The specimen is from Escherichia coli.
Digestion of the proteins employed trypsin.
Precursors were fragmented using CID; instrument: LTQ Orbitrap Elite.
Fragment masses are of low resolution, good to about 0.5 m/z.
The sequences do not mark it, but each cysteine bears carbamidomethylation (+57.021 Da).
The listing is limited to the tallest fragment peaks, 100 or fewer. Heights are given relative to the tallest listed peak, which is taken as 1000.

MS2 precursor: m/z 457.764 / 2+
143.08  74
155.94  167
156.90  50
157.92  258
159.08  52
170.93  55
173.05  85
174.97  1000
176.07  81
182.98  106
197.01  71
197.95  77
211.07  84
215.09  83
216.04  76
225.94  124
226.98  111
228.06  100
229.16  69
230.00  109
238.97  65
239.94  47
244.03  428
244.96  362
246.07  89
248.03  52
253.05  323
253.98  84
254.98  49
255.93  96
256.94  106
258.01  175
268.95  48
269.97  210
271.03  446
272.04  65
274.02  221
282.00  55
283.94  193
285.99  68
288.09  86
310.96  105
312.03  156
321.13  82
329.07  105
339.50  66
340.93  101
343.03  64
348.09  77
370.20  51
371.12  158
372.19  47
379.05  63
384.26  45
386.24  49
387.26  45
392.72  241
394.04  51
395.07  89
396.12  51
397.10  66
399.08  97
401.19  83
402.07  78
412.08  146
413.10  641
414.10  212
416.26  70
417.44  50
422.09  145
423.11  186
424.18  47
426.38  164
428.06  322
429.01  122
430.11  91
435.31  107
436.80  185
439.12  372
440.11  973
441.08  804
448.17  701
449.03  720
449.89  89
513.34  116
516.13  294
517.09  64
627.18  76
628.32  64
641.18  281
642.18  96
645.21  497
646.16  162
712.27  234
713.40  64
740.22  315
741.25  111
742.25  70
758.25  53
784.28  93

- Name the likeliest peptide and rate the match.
  LRENQVR (confident, 99%)

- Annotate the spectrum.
    157.92 y1-NH3
  174.97 y1
  253.05 b2-NH3
  269.97 b2
  274.02 y2
  371.12 a3
  399.08 b3
  401.19 y6²⁺
  402.07 y3
  516.13 y4
  517.09 y4 13C
  627.18 y5-H2O
  641.18 b5
  642.18 b5 13C
  645.21 y5
  646.16 y5 13C
  740.22 b6
  741.25 b6 13C
  784.28 y6-NH3

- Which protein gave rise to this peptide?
  Isochorismate synthase EntC (entC, P0AEJ3), residues 351 to 357.

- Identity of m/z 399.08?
  That's b3 at m/z 399.08, in other words the first 3 residues (LRE), charge 1+.